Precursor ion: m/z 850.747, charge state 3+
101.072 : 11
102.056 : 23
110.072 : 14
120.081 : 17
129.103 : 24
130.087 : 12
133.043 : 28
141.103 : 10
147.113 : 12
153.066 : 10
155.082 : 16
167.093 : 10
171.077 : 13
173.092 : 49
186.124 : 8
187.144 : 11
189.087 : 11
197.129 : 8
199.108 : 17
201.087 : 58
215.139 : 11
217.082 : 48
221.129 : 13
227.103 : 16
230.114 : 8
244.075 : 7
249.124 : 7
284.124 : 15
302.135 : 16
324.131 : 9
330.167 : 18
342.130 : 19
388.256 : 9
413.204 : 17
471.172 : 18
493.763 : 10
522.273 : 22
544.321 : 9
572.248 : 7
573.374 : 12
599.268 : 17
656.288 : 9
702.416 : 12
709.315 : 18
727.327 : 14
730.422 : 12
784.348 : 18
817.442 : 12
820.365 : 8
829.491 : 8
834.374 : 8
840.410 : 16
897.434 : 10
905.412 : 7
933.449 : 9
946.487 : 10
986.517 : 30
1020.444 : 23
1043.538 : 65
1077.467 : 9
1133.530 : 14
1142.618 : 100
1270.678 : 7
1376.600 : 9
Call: AETFTFHADIC[Carbamidomethyl]TLPEDEK[Carbamidomethyl]QIK [favoured]
Neutral mass: 2549.219 Da
Peaks accounted for: 101.072 imm(Q), 102.056 imm(E), 110.072 imm(H), 120.081 imm(F), 129.103 y1-H2O, 130.087 y1-NH3, 133.043 imm(C(cam)), 147.113 y1, 173.092 a2, 201.087 b2, 284.124 b3-H2O, 302.135 b3, 324.131 internal HAD, 342.130 internal PED, 388.256 y3, 471.172 internal PEDE, 522.273 y8^2+, 573.374 y4, 656.288 internal PEDEK[Carbamidomethyl], 702.416 y5, 784.348 internal PEDEK[Carbamidomethyl]Q, 817.442 y6, 834.374 b7, 905.412 b8, 946.487 y7, 1020.444 b9, 1043.538 y8, 1133.530 b10, 1376.600 b12-H2O

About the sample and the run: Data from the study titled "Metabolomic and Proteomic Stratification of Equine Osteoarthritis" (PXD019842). Sample: Equus caballus. Recorded for this sample: material: synovial fluid; extract: native (no depletion). The digestion used trypsin. Instrument = Q Exactive.